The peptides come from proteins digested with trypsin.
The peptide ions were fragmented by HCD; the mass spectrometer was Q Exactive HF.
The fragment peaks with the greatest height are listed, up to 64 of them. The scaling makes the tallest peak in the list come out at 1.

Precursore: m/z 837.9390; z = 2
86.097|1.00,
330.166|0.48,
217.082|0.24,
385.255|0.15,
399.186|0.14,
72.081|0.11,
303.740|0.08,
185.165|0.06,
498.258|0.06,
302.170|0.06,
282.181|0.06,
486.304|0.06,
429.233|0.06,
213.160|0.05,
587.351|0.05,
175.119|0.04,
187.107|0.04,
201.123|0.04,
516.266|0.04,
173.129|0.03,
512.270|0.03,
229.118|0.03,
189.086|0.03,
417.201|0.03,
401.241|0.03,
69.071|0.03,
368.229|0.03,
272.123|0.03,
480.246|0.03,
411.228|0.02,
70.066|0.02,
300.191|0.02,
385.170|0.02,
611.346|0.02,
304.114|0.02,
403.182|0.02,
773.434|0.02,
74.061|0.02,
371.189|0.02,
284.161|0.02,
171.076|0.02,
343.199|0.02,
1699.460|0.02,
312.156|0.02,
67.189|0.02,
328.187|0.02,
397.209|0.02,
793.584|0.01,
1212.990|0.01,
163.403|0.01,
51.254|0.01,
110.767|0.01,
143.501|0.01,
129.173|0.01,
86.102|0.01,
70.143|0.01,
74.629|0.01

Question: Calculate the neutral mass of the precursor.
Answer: 1673.863 Da, where the mass equals 2 times (m/z − 1.00728).

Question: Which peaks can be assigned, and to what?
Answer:
- 70.066: immonium P
- 72.081: immonium V
- 74.061: a1
- 86.097: immonium L/I
- 173.129: int SI-CO
- 175.119: y1
- 185.165: int IV-CO
- 187.107: int VS
- 189.086: a2
- 201.123: int SI
- 213.160: int IV
- 217.082: b2
- 229.118: int DI
- 282.181: int IVS-H2O
- 300.191: int IVS
- 302.170: a3
- 312.156: b3-H2O
- 328.187: int DIV
- 330.166: b3
- 368.229: y3-NH3
- 385.255: y3
- 401.241: a4
- 411.228: b4-H2O
- 429.233: b4
- 486.304: y4
- 498.258: b5-H2O
- 516.266: b5
- 587.351: y5
- 773.434: y6

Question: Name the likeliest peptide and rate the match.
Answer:
#1 TDIVSIGDTWTTPLR [almost certain, 99%]

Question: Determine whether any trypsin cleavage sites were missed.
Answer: None were missed.

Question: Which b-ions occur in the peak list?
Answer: b2, b3, b4 and b5.

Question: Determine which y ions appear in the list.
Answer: y1, y3, y4, y5 and y6.

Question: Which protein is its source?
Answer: Lipoprotein (FTRO_0060640, A0A3F3HAB5), residues 105 to 119.